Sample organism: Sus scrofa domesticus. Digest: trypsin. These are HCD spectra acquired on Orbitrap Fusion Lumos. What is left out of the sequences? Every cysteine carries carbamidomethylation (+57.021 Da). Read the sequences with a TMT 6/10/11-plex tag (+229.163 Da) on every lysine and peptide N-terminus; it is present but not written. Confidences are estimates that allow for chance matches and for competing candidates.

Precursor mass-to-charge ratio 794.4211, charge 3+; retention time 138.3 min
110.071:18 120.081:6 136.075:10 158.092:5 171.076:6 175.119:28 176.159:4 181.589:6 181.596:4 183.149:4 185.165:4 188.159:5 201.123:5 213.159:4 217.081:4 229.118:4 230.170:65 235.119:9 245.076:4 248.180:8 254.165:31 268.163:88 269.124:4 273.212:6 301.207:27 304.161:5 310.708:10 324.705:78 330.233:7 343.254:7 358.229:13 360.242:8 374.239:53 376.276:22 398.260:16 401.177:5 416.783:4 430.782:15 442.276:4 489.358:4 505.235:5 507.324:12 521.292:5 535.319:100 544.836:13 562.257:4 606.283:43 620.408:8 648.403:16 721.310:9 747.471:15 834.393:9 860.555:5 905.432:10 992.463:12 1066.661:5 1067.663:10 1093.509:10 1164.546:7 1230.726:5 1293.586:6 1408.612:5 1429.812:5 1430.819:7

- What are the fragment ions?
  y1: 175.119
y2: 304.161
y4: 505.235
y5: 606.283
y6: 721.310
y7: 834.393
y8: 905.432
y9: 992.463
y10: 1093.509
y11: 1164.546
y12: 1293.586
y13: 1408.612
b1: 301.207
b2: 398.260
b3: 535.319
b3^2+: 268.163
b4: 648.403
b4^2+: 324.705
b5: 747.471
b5^2+: 374.239
b6: 860.555
b6^2+: 430.782
b8^2+: 544.836
y1-NH3: 158.092
y3-NH3: 401.177
a1: 273.212
a3: 507.324
a4: 620.408
internal IV-CO: 185.165
internal LD-CO: 201.123
internal IV: 213.159
internal DT: 217.081
internal LD: 229.118
internal PH: 235.119
internal DE: 245.076
immonium H: 110.071
cleaved tag: 230.170

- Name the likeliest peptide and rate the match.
  APHIVLLDEATSALDTSNER [almost certain]

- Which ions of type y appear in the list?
  y1, y2, y4, y5, y6, y7, y8, y9, y10, y11, y12 and y13.

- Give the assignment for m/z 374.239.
  m/z 374.239 is b5^2+: the first 5 residues (APHIV), charge 2+.

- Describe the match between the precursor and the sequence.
  With a calculated m/z of 794.4218, the error comes to -0.9 ppm.

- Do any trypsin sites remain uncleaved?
  Zero.